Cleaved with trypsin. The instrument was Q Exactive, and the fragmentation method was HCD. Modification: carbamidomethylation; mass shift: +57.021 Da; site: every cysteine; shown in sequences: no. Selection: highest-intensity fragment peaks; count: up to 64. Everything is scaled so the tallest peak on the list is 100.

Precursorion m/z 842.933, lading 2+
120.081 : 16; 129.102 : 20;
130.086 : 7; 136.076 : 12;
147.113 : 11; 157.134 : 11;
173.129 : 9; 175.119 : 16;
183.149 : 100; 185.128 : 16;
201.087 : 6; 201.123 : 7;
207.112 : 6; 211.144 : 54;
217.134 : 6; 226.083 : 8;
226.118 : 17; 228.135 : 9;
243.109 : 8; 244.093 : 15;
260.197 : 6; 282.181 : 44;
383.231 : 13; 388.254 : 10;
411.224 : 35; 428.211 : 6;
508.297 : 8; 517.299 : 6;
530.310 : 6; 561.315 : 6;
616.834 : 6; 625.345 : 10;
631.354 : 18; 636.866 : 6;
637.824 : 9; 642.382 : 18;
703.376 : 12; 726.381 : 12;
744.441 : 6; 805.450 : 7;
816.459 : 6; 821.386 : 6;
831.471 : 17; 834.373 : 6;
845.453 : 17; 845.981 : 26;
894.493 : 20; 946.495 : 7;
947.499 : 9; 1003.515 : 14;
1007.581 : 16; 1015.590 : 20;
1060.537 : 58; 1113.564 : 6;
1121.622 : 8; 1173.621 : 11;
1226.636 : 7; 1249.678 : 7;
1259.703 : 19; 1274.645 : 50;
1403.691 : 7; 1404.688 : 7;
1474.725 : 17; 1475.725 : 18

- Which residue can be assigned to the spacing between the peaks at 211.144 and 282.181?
  The interval measures 71.037 and matches alanine (A), residue mass 71.037.

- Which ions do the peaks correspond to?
  y(1) +K 147.113 | y(2) +I 260.197 | y(4) +AG 388.254 | y(5) +E 517.299 | y(6) +W 703.376 | y(7) +L 816.459 | y(8) +M 947.499 | y(11) +PTE 1274.645 | y(11)++ 637.824 | y(12) +E 1403.691 | y(13) +A 1474.725 | b(2) +PI 211.144 | b(3) +A 282.181 | b(4) +E 411.224 | y(1)-H2O 129.102 | y(1)-NH3 130.086 | a(2) 183.149 | a(4) 383.231 | y(12) isotope 1404.688 | y(13) isotope 1475.725

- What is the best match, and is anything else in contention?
  #1 PIAEPTEMLWEAGIK [99%]

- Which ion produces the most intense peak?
  Identity of m/z 183.149: a(2) - the first 2 residues (PI), charge 1+, minus CO.